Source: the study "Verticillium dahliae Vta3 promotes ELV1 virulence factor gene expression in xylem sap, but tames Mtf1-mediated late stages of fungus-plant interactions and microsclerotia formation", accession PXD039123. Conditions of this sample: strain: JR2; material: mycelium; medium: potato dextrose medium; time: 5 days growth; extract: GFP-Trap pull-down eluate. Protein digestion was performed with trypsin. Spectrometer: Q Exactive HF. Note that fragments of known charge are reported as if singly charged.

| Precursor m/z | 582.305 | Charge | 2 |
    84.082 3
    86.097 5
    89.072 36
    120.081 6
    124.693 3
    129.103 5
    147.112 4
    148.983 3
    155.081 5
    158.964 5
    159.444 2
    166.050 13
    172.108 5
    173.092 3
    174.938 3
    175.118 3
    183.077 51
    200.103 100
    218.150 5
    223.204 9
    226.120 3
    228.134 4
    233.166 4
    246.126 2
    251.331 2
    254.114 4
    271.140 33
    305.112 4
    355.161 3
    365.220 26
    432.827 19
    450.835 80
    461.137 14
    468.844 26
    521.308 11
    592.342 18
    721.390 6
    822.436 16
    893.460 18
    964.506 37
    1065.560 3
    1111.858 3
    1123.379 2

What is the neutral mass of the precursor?
In daltons, 1162.595, from (m/z − 1.00728) × 2.

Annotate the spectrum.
{"y1 +K": 147.11, "y2 +A": 218.15, "y3 +F": 365.22, "y5 +GV": 521.31, "y6 +A": 592.34, "y7 +E": 721.39, "y8 +T": 822.44, "y9 +A": 893.46, "y10 +A": 964.51, "b2 +AQ": 200.10, "b3 +A": 271.14, "y1-H2O": 129.10, "b2-NH3": 183.08, "b3-NH3": 254.11, "a2": 172.11, "int. AT-H2O": 155.08, "int. AT": 173.09, "int. AGV": 228.13, "imm. K-NH3": 84.08, "imm. F": 120.08}

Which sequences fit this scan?
AQAATEAGVFAK
Confidence in the match: 99%

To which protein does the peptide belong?
acetyl-CoA C-acetyltransferase (BJF96_g4310, A0A2J8ECN1), residues 191 to 202.

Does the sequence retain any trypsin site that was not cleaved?
None.

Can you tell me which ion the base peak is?
What appears at m/z 200.103 is b2, namely the first 2 residues (AQ), charge 1+.

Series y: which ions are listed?
y1, y2, y3, y5, y6, y7, y8, y9 and y10.